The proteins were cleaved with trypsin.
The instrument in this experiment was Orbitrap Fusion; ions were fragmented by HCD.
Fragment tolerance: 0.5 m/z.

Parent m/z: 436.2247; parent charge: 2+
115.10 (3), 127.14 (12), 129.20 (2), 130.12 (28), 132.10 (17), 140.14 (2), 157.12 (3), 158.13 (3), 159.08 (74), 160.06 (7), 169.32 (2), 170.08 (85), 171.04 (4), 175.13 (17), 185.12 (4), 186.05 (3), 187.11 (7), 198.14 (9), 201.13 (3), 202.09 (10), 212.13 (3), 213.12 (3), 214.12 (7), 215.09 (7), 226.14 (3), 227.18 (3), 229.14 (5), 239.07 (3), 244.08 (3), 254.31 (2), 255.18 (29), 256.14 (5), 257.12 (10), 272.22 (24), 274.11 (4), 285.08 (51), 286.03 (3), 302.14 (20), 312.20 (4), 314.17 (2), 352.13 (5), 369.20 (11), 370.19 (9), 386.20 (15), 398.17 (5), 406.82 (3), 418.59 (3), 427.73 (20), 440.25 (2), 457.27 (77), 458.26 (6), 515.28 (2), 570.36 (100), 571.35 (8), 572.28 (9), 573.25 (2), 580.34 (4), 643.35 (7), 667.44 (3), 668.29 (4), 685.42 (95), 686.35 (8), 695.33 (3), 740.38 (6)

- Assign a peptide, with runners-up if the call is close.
  * WDIANPR - high, 99%

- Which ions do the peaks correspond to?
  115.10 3 ?
127.14 12 ?
129.20 2 ?
130.12 28 ?
132.10 17 ?
140.14 2 ?
157.12 3 y(1)-H2O
158.13 3 y(1)-NH3
159.08 74 ?
160.06 7 ?
169.32 2 ?
170.08 85 ?
171.04 4 ?
175.13 17 y(1)
185.12 4 ?
186.05 3 ?
187.11 7 ?
198.14 9 ?
201.13 3 ?
202.09 10 ?
212.13 3 ?
213.12 3 ?
214.12 7 ?
215.09 7 ?
226.14 3 ?
227.18 3 ?
229.14 5 ?
239.07 3 ?
244.08 3 ?
254.31 2 ?
255.18 29 y(2)-NH3
256.14 5 ?
257.12 10 ?
272.22 24 y(2)
274.11 4 a(2)
285.08 51 ?
286.03 3 ?
302.14 20 b(2)
312.20 4 ?
314.17 2 ?
352.13 5 ?
369.20 11 y(3)-NH3
370.19 9 ?
386.20 15 y(3)
398.17 5 ?
406.82 3 ?
418.59 3 ?
427.73 20 ?
440.25 2 y(4)-NH3
457.27 77 y(4)
458.26 6 ?
515.28 2 ?
570.36 100 y(5)
571.35 8 y(5)+i
572.28 9 a(5)
573.25 2 ?
580.34 4 ?
643.35 7 ?
667.44 3 y(6)-H2O
668.29 4 ?
685.42 95 y(6)
686.35 8 y(6)+i
695.33 3 ?
740.38 6 ?